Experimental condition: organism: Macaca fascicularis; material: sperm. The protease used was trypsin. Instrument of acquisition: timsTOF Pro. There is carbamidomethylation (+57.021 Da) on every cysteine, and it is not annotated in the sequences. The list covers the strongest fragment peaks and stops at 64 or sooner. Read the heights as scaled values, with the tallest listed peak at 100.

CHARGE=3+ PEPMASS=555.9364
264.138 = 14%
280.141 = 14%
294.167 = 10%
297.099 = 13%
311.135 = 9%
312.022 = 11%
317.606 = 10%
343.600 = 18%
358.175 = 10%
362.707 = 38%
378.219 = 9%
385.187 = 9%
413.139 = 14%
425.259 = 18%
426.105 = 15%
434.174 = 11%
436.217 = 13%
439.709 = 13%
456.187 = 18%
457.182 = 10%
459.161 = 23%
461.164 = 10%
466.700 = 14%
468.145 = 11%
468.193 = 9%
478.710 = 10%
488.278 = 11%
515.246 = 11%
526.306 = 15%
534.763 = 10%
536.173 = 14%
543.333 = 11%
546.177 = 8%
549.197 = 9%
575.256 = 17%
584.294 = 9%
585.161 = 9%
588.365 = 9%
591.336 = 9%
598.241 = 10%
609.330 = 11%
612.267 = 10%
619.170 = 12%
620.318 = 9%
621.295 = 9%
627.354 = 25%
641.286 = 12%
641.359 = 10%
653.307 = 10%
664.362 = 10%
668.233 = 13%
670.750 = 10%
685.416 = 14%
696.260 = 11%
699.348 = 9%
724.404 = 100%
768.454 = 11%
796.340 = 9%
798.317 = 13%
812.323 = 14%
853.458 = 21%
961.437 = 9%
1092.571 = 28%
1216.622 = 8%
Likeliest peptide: no peptide assigned
Precursor neutral mass: 1664.787 Da